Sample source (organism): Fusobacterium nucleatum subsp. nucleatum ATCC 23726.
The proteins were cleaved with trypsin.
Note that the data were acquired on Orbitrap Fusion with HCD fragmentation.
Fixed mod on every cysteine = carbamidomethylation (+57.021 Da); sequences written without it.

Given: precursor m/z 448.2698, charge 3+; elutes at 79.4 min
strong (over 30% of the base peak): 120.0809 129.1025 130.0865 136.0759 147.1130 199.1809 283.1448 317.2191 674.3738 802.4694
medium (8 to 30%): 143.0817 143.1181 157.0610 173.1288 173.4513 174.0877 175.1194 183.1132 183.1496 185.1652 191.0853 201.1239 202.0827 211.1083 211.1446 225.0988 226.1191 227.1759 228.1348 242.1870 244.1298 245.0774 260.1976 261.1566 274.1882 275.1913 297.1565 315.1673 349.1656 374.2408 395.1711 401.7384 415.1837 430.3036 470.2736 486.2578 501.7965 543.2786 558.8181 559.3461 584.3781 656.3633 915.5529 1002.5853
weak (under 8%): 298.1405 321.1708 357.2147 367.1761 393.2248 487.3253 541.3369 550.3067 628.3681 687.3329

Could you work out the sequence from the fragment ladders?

For precursor m/z 448.2698 and charge 3+: neutral mass 1341.788 Da.

In the y series, reading runs from the C-terminus and begins at water plus a proton (19.018):
y1 147.1130: +128.0952 = K
y2 260.1976: +113.0846 = L/I
y3 317.2191: +57.0215 = G
y4 430.3036: +113.0845 = L/I
y5 559.3461: +129.0425 = E
y6 674.3738: +115.0277 = D
y7 802.4694: +128.0956 = K
y8 915.5529: +113.0835 = L/I
y9 1002.5853: +87.0324 = S
Difference between MH+ and the last y ion: 340.21 = an unassigned stretch

b-ion series, N-terminus onward, starting at 1.007 (a proton):
b2 227.1759: +226.1686 = possibly L/I + L/I
b? 541.3369: +314.1610 = a gap that may be K + W (this step gives no order)

From b 227.1759, y 1002.5853 and the neutral mass: 114.04 = N

Reading, N- to C-terminus: [226.1686]NSLKDELGLK (unresolved stretches are given as masses). Read L as L or I.

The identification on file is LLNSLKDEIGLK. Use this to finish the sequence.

Gap 226.1686 -> LL (226.168)
The whole peptide comes to 1341.787 Da, against 1341.788 measured.

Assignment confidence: 99%
Labelled peaks: y1-H2O (129.1025), y1-NH3 (130.0865), y1 (147.1130), a2 (199.1809), b2 (227.1759), y2-H2O (242.1870), y2 (260.1976), int. LNS-H2O (297.1565), int. LNS (315.1673), y3 (317.2191), int. LKD (357.2147), y7-NH3^2+ (393.2248), y7^2+ (401.7384), int. DEIG (415.1837), y4 (430.3036), int. LKDE (486.2578), y9^2+ (501.7965), b5 (541.3369), y10-NH3^2+ (550.3067), y10^2+ (558.8181), y5 (559.3461), y6-H2O (656.3633), y6 (674.3738), y7 (802.4694), y8 (915.5529), y9 (1002.5853)